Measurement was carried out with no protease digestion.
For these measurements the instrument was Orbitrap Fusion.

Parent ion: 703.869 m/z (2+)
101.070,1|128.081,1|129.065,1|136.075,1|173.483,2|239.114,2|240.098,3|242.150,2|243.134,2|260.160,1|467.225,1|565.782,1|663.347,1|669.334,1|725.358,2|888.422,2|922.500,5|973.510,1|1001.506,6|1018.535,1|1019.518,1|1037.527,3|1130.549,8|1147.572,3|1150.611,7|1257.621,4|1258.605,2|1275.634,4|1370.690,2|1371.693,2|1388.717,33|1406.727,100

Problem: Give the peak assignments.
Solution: 260.16: y2 +QL, 922.50: y7, 1037.53: y8 +D, 1150.61: y9 +L, 1018.54: b8, 1147.57: b9 +E, 1275.63: b10 +Q, 242.15: y2-H2O, 243.13: y2-NH3, 1019.52: y8-H2O, 239.11: b2-H2O, 240.10: b2-NH3, 467.23: b4-H2O, 725.36: b6-NH3, 888.42: b7-NH3, 1001.51: b8-NH3, 1130.55: b9-NH3, 565.78: b9-NH3²⁺, 1257.62: b10-H2O, 1258.61: b10-NH3, 101.07: a1, 1406.73: precursor, 136.08: imm. Y

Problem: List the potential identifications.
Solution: QQLDTRYLEQL - 99%

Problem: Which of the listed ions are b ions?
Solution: b8, b9 and b10.

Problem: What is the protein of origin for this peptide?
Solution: Signal transducer and activator of transcription 3 (STAT3, P40763), residues 8 to 18.

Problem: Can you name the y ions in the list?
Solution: y2, y7, y8 and y9.